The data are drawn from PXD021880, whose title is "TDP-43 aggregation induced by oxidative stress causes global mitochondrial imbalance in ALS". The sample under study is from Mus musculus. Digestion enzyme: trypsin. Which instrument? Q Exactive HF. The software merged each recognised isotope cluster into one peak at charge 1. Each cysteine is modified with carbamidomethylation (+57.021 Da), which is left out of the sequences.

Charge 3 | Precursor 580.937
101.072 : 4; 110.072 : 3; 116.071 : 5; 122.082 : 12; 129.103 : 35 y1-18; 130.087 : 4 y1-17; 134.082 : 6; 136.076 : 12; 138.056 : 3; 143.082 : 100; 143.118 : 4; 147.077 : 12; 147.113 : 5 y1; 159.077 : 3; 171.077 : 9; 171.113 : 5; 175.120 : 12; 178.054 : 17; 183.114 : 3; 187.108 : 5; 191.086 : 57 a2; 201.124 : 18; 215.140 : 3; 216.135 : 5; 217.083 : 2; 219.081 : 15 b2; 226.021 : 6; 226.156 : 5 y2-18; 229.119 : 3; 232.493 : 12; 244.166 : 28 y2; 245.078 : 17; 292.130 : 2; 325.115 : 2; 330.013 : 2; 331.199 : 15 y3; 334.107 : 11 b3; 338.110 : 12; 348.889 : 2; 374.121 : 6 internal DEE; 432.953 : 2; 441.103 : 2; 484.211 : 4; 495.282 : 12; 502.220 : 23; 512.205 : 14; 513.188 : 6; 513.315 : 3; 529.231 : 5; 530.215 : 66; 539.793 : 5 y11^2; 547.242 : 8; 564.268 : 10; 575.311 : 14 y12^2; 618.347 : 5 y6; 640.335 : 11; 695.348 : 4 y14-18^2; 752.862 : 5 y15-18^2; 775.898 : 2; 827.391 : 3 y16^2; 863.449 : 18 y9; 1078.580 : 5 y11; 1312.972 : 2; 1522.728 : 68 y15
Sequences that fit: {"SMDEEASKSSATSVSPK": "99%"}
Formula: C69H117N19O31S; Residues whose order the peaks leave open: S7-K8, S9-A11, T12-V14